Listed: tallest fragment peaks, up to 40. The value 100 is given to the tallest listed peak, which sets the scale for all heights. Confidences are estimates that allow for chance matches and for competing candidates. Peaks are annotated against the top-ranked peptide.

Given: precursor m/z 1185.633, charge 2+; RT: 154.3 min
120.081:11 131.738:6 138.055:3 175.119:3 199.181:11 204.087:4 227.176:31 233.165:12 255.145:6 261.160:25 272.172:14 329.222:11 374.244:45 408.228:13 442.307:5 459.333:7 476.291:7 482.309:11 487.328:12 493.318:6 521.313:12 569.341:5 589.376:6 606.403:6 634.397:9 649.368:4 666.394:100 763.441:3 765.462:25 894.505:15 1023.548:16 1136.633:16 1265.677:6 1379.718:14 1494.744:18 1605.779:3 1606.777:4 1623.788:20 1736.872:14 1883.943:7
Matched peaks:
120.081,imm. F
175.119,y(1)
199.181,a(2)
227.176,b(2)
233.165,internal LF-CO
255.145,y(2)-NH3
261.160,internal LF
272.172,y(2)
374.244,b(3)
408.228,internal FLF
459.333,a(4)
482.309,y(4)
487.328,b(4)
521.313,internal LFLF
569.341,y(5)
606.403,a(5)
634.397,b(5)
649.368,y(6)-NH3
666.394,y(6)
765.462,y(7)
894.505,y(8)
1023.548,y(9)
1136.633,y(10)
1265.677,y(11)
1379.718,y(12)
1494.744,y(13)
1623.788,y(14)
1736.872,y(15)
1883.943,y(16)
Leading candidate: LLFLFLEDNELEEVPSPLPR
Reliability: almost certain
PTMs: none
Calculated mass: 2369.2519 Da
Cleavages seen: 17 of 19
Organism: Homo sapiens
Neutral mass: 2369.251 Da
Order taken from the database: P17-L18

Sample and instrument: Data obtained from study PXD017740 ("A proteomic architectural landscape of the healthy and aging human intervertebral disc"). Organism of origin: Homo sapiens. Spatial proteomics of human lumbar intervertebral discs from a young and an aged cadaver, sampling 11 locations (outer and inner annulus fibrosus, nucleus pulposus and transition zone) across three disc levels to build a reference proteome and describe age-related changes. Sample conditions: material: intervertebral disc; extract: 4M guanidine hydrochloride extract, tryptic peptides; fraction: high pH reversed-phase fraction 2. The peptides result from digestion with trypsin. Measured on Orbitrap Fusion Lumos (HCD).